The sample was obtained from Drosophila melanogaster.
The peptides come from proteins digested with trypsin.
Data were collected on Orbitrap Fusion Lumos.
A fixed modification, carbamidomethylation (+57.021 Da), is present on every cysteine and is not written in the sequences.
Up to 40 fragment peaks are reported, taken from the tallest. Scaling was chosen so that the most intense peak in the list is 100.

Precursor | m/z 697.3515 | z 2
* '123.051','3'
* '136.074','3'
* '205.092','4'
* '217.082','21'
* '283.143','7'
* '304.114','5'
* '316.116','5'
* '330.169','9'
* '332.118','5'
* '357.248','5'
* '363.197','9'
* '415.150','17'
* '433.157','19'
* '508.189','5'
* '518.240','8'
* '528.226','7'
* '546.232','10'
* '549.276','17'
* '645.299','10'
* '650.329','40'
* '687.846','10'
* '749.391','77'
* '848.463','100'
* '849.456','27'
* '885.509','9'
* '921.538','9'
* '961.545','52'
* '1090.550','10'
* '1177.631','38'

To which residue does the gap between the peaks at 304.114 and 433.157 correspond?
Gap: 129.043 | Match: glutamate (E) | Residue mass: 129.043

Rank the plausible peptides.
TDSEIVVTWSTR 0.99

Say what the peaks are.
217.082  b2
304.114  b3
363.197  y3
415.150  b4-H2O
433.157  b4
528.226  b5-H2O
546.232  b5
549.276  y4
645.299  b6
650.329  y5
749.391  y6
848.463  y7
961.545  y8
1177.631  y10

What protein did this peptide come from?
Purple acid phosphatase (Dmel\CG1637, X2JB52), residues 50 to 61.